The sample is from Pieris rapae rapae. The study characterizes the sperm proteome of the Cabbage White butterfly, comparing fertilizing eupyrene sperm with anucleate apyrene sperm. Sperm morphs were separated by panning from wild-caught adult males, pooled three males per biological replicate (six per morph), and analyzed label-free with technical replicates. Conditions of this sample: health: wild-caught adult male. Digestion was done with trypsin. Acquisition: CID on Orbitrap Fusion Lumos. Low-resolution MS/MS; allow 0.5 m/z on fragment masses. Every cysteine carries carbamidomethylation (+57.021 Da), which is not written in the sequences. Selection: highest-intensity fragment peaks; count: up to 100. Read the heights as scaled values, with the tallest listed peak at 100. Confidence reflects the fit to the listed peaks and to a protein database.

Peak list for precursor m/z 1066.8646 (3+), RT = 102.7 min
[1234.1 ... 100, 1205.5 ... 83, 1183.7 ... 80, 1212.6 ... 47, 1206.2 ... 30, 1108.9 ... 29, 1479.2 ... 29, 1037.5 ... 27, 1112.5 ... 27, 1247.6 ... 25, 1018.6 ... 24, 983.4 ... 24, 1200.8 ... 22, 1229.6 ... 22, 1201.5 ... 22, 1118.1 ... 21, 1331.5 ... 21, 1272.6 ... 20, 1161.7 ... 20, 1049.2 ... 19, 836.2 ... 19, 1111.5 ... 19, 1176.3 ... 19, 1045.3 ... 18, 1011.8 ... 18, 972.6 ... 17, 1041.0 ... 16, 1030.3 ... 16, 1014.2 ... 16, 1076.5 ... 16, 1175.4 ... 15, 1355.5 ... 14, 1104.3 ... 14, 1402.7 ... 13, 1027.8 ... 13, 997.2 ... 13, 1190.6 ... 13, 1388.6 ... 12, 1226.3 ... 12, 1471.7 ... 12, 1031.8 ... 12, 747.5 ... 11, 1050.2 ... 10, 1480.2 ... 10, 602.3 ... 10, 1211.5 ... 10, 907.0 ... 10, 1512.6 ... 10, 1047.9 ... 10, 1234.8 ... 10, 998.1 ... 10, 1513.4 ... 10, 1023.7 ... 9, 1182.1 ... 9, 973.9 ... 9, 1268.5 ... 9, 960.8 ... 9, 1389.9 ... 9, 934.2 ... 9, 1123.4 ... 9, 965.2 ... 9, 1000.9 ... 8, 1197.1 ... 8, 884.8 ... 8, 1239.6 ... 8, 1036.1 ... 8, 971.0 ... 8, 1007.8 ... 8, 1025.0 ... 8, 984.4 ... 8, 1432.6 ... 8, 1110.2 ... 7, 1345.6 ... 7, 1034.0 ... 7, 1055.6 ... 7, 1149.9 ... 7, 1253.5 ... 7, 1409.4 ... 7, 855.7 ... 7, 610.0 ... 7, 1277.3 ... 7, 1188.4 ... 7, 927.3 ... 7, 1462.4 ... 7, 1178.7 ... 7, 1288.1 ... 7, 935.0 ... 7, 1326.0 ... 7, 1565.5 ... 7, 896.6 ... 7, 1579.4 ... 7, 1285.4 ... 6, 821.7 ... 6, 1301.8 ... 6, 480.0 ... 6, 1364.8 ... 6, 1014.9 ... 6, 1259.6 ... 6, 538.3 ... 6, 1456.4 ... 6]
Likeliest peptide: IKPFCTSMPIGLSGGWNQIQFNLADFTR
Estimated probability: 0.99
Could also be: -
Neutral mass: 3197.572 Da
Order taken from the database: I1-K2, P3-C5, T6-I10, G11-L12, G14-I19, N22-A24
Matched peaks: 538.3 y4; 836.2 y7 +NLA; 983.4 y8 +F; 1111.5 y9 +Q; 927.3 y16++; 1277.3 y23++; 1479.2 y26++ +PFC; 1175.4 b10; 1345.6 b12 +GL; 1432.6 b13 +S; 1182.1 b21++; 1331.5 b24++ +NLA; 1388.6 b25++ +D; 1462.4 b26++ +F; 1512.6 b27++ +T; 1045.3 b9-NH3; 984.4 y8 13C